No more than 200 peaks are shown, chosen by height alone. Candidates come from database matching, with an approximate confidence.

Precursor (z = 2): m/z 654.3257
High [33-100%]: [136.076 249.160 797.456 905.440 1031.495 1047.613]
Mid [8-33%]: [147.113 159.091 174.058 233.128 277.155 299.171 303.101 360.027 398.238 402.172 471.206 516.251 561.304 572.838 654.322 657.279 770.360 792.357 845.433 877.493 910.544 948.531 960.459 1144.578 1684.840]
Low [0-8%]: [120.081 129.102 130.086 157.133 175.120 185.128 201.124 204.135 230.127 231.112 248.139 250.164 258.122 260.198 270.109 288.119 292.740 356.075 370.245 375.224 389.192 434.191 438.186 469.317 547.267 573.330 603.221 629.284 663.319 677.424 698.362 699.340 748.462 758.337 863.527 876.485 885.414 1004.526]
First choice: YLADFHWLDK (99%)
PTMs: none; Chemical formula: C64H86N14O16; Calculated monoisotopic mass: 1306.6346 Da; Precursor error: +1.7 ppm; Share of listed intensity explained: 46%; Bonds covered: 8 of 9; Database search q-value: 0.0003; Protein match: U3 small nucleolar RNA-associated protein 4 homolog (LOC113501228, A0A7E5WD50); Taxon: Trichoplusia ni; Observed mass: 1306.637 Da
Assignments: y1 at 147.113, y3 at 375.224, y4 at 561.304, y5 at 698.362, y6 at 845.433, y7 at 960.459, y8 at 1031.495, y8++ at 516.251, y9 at 1144.578, b2 at 277.155, y1-H2O at 129.102, y1-NH3 at 130.086, a2 at 249.160, precursor++ at 654.322, internal-LA-CO at 157.133, internal-LA at 185.128, imm(F) at 120.081, imm(Y) at 136.076, imm(W) at 159.091, a2 isotope at 250.164

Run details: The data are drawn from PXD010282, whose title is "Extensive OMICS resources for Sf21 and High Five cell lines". Species in the dataset: Spodoptera frugiperda and Trichoplusia ni. Sample details: strain: High Five; material: cells; extract: tryptic peptides, high pH reversed-phase prefractionated; method: MaxQuant Andromeda peak list, HCD FTMS. Proteins were subjected to digestion with trypsin. Peaks come from MaxQuant's processed lists, in which most multiply charged fragments are given as 1+.